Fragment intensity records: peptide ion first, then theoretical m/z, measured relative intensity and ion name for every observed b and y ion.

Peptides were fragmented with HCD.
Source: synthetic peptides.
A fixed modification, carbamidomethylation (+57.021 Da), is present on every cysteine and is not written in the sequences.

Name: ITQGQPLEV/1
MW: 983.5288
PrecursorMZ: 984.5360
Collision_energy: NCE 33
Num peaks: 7
215.14 11 b2
247.13 14 y2
343.20 8 b3
360.21 11 y3
400.22 25 b4
457.27 100 y4
528.28 14 b5

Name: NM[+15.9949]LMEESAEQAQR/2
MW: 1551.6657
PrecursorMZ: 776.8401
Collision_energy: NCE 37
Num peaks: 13
175.12 26 y1
262.09 100 b2
303.18 7 y2
374.21 9 y3
375.17 30 b3
502.27 22 y4
631.32 10 y5
702.35 13 y6
789.38 37 y7
918.43 35 y8
1047.47 48 y9
1178.51 50 y10
1291.59 37 y11

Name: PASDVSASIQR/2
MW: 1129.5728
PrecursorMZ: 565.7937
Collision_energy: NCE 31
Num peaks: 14
169.10 48 b2
175.12 8 y1
256.13 16 b3
303.18 3 y2
371.16 38 b4
416.26 3 y3
470.22 9 b5
503.29 11 y4
574.33 18 y5
661.36 77 y6
760.43 38 y7
875.46 24 y8
962.49 100 y9
1033.53 52 y10